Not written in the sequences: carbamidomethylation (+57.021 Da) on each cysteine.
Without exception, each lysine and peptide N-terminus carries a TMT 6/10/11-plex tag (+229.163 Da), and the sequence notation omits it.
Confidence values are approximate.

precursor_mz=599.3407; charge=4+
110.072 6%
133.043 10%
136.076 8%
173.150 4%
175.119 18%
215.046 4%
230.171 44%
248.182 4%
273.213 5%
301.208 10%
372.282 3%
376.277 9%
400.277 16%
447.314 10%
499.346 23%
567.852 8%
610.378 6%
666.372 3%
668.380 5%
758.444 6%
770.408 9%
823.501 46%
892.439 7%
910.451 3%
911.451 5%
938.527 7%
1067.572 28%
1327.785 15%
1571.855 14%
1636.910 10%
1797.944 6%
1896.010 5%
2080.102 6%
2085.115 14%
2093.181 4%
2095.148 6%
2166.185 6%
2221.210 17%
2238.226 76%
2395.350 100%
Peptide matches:
- AVVVCPKDEDYKQR | 0.99
PTMs: only the fixed ones
Formula: C97[13C]12H179N24[15N]3O30S
Monoisotopic mass: 2393.3346 Da
Error: -0.4 ppm
Explained intensity: 46%
Backbone bonds with an ion: 8 of 13
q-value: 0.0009
Protein: Heterogeneous nuclear ribonucleoprotein U (HNRNPU, Q00839)
Order not fixed by the main ion series: V4-C5, P6-D8, Y11-Q13
Fragment assignments: [(823.50, "y4"), (230.17, "tag ion"), (1067.57, "y6"), (499.35, "b3"), (175.12, "y1"), (400.28, "b2"), (1327.79, "b8"), (1571.86, "b10"), (133.04, "imm C(cam)"), (301.21, "b1"), (1636.91, "y9"), (136.08, "imm Y"), (938.53, "y5"), (758.44, "b5"), (273.21, "a1"), (1896.01, "y11"), (372.28, "a2")]

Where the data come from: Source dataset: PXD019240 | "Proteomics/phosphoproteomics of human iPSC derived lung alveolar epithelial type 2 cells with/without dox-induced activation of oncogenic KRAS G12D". Sample organism: Homo sapiens. Recorded for this sample: strain: iPSC line with NKX2-1 GFP and SFTPC tdTomato reporters; material: iPSC-derived alveolar epithelial type 2 cells; genotype: doxycycline-inducible KRAS G12D in AAVS1; extract: whole proteome; tmt mix: doxycycline vs vehicle. Proteolysis: trypsin. The peptides were measured on Q Exactive HF-X. Fragment m/z values are singly charged equivalents where a charge could be assigned, and as recorded otherwise.